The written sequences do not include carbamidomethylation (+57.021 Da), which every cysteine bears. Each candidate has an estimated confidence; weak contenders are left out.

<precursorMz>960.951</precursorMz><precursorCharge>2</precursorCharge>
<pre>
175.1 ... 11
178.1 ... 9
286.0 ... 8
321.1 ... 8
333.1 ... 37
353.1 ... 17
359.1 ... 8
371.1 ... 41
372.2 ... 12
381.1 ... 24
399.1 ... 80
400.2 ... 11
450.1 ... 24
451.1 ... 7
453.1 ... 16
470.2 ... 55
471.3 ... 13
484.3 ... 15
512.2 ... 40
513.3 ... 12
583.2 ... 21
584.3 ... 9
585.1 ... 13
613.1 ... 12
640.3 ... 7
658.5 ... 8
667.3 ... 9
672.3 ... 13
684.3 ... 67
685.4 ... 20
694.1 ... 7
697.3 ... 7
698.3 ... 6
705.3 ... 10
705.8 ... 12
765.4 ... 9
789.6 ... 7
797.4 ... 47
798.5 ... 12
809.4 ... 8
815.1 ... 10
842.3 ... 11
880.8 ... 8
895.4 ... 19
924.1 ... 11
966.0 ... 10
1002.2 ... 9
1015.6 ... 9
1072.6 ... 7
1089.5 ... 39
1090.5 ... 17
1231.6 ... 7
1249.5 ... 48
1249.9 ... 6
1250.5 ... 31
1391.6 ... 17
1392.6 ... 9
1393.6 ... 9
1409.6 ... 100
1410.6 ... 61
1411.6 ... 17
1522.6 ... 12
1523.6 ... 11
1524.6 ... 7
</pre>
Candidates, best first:
1) (-17.03)-QSSLICCEYITLHGTR 99%
Formula: C81H129N23O27S2; Calculated mass: 1919.8870 Da; Backbone bonds with an ion: 11 of 15; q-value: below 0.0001; Protein: OpcA protein (Tery_0685, Q118F2); Precursor neutral mass: 1919.887 Da
What each peak is: 175.1 = y1, 286.0 = b3, 333.1 = y3, 371.1 = a4, 381.1 = b4-18, 399.1 = b4, 400.2 = b4 isotope, 453.1 = y4-17, 470.2 = y4, 471.3 = y4 isotope, 484.3 = a5, 512.2 = b5, 513.3 = b5 isotope, 583.2 = y5, 584.3 = y5 isotope, 667.3 = y6-17, 672.3 = b6, 684.3 = y6, 685.4 = y6 isotope, 705.8 = y11^2, 797.4 = y7, 798.5 = y7 isotope, 809.4 = y13-18^2, 1072.6 = y9-17, 1089.5 = y9, 1090.5 = y9 isotope, 1231.6 = y10-18, 1249.5 = y10, 1391.6 = y11-18, 1392.6 = y11-18 isotope, 1409.6 = y11, 1410.6 = y11 isotope, 1522.6 = y12, 1523.6 = y12 isotope

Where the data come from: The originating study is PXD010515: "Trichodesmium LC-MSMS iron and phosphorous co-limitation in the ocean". Origin (species): Trichodesmium erythraeum IMS101. Recorded for this sample: strain: IMS101. Proteins were proteolysed with trypsin. Mass spectrometer used: Orbitrap Fusion. Fragment m/z values are accurate only to about 0.5.